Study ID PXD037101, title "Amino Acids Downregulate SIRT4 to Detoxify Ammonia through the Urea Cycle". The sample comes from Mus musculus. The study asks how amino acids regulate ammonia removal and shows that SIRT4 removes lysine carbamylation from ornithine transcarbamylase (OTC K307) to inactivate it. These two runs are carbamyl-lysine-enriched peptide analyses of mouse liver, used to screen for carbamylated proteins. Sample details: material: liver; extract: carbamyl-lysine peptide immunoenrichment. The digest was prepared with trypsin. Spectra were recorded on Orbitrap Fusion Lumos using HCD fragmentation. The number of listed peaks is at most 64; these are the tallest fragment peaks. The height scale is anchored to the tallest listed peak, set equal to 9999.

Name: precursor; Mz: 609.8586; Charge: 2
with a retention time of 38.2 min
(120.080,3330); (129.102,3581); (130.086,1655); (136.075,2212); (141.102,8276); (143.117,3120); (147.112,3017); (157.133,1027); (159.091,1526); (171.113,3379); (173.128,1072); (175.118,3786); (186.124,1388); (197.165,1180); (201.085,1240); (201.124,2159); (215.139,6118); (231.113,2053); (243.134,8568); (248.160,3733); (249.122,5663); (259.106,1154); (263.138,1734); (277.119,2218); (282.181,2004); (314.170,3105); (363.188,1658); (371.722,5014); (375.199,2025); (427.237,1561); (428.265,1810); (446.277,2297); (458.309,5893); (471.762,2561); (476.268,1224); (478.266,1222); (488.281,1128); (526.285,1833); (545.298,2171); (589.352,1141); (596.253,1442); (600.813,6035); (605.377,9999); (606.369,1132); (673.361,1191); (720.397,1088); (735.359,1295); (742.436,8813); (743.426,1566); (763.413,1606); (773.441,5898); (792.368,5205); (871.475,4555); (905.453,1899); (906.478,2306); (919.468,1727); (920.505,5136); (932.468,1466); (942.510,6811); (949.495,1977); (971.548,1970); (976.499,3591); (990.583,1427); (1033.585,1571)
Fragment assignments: 147.112 y1; 248.160 y2; 363.188 y3; 476.268 y4; 589.352 y5; 773.441 y7; 920.505 y8; 1033.585 y9; 446.277 b3; 971.548 b8; 129.102 y1-H2O; 130.086 y1-NH3; 282.181 b2-NH3; 428.265 b3-H2O; 120.080 F immonium
Suggested sequence: K(cam)LFPSLLDTK (prob. 80%); alternatively (cam)-KLFPSLLDTK (prob. 10%)
The fragments leave the site open.
Protein's organism: Mus musculus
Observed mass: 1217.703 Da